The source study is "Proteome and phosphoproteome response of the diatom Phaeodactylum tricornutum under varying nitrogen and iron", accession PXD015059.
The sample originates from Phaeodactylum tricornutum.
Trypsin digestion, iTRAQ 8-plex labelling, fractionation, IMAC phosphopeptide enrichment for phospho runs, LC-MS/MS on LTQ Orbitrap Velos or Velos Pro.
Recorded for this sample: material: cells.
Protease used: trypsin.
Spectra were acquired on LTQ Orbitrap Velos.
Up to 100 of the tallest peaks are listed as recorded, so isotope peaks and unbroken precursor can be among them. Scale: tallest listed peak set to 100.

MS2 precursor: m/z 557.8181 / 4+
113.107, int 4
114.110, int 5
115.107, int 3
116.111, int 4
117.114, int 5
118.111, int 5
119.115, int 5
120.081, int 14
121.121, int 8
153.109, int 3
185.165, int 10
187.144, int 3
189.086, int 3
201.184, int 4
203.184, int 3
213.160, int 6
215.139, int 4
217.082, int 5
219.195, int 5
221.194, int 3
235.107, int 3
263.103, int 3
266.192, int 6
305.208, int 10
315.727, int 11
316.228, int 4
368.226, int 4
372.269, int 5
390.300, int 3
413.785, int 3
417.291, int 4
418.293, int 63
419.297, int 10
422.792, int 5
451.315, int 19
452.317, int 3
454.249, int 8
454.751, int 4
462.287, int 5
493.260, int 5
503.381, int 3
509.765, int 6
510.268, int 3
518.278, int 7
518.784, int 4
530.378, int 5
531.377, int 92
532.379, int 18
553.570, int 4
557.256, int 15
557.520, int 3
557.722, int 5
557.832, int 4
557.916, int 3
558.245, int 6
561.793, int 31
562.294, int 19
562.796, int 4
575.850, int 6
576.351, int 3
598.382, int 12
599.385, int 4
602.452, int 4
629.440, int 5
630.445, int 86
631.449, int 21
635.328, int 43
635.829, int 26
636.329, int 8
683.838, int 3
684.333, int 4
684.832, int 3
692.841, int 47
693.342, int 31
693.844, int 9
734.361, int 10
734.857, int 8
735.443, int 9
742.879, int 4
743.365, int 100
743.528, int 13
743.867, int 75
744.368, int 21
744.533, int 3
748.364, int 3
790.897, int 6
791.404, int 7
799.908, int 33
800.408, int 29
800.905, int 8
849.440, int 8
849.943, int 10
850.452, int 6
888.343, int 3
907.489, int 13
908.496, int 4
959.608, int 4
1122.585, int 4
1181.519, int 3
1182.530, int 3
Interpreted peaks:
- y10++, 743.365
- b2, 531.377
- b3, 630.445
- y10++ iso1, 743.867
- b1, 418.293
- y9++, 692.841
- y8++, 635.328
- y11++, 799.908
- y7++, 561.793
- y9++ iso1, 693.342
- y11++ iso1, 800.408
- y8++ iso1, 635.829
- b3 iso1, 631.449
- y10++ iso2, 744.368
- y7++ iso1, 562.294
- y1, 451.315
- b2 iso1, 532.379
- b4, 743.528
- y5, 907.489
- y2, 598.382
- y12++ iso1, 849.943
- internal IV-CO, 185.165
- y10-H2O++, 734.361
- b1 iso1, 419.297
- y9++ iso2, 693.844
- y3, 735.443
- y5++, 454.249
- y10-H2O++ iso1, 734.857
- y8++ iso2, 636.329
- y12++, 849.440
- y11++ iso2, 800.905
- reporter ion, 121.121
- y11-NH3++, 791.404
- y6++, 518.278
- y11-H2O++, 790.897
- internal IV, 213.160
- y6-NH3++, 509.765
- y12++ iso2, 850.452
- reporter ion, 119.115
- internal TD, 217.082
- reporter ion, 117.114
- reporter ion, 114.110
- reporter ion, 118.111
- reporter ion, 116.111
- y7, 1122.585
- y5++ iso1, 454.751
- y9-NH3++, 684.333
- reporter ion, 113.107
- y3++, 368.226
- internal IT, 215.139
- b6, 959.608
- y5 iso1, 908.496
- y6++ iso1, 518.784
- y7++ iso2, 562.796
- a3, 602.452
- y2 iso1, 599.385
- y6-NH3++ iso1, 510.268
- b4 iso1, 744.533
- internal IT-CO, 187.144
- reporter ion, 115.107
- internal FS, 235.107
- y9-H2O++, 683.838
- a1, 390.300
- y1 iso1, 452.317
- internal TD-CO, 189.086
- internal DF, 263.103
- a2, 503.381
- y9-NH3++ iso1, 684.832
Top hit: (+304.21)-IIVITDFSQGDHFK(+304.21)
Certainty: 0.99
Mods: an iTRAQ 8-plex tag on the N-terminus and an iTRAQ 8-plex tag on K14; Molecular formula: C89[13C]14H162N24[15N]2O28; Explained intensity: 87%; From protein: arginine--tRNA ligase (PHATRDRAFT_bd552, B7S469); Protein's organism: Phaeodactylum tricornutum; Observed mass: 2227.243 Da; Order not shown by the fragments: G10-D11